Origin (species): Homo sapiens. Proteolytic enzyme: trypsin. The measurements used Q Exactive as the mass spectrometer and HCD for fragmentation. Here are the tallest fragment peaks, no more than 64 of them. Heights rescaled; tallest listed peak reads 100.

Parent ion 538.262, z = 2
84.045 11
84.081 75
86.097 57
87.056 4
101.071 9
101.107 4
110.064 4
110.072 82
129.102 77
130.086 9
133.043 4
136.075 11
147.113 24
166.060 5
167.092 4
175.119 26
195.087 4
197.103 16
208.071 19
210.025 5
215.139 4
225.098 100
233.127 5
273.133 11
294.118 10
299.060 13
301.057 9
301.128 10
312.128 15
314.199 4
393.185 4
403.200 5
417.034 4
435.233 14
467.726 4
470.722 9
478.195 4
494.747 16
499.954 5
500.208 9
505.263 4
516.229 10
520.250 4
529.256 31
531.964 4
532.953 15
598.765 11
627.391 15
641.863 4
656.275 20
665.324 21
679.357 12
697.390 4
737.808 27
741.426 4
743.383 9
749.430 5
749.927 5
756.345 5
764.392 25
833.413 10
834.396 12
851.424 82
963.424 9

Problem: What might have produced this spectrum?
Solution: SHSVTEPYR
Posterior probability: 0.99

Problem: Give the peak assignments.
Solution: 84.045 [imm(E-H2O)]; 110.072 [imm(H)]; 136.075 [imm(Y)]; 175.119 [y1]; 197.103 [a2]; 225.098 [b2]; 294.118 [b3-H2O]; 312.128 [b3]; 393.185 [b4-H2O]; 435.233 [y3]; 494.747 [y8++]; 529.256 [precursor-H2O++]; 665.324 [y5]; 764.392 [y6]; 833.413 [y7-H2O]; 834.396 [y7-NH3]; 851.424 [y7]

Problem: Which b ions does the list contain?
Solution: b2 and b3.

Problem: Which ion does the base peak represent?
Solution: The peak at m/z 225.098 is the ion b2, which here means the first 2 residues (SH), charge 1+.

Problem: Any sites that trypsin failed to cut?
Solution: None present.

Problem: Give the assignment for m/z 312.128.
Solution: m/z 312.128 is due to b3, that is, the first 3 residues (SHS), charge 1+.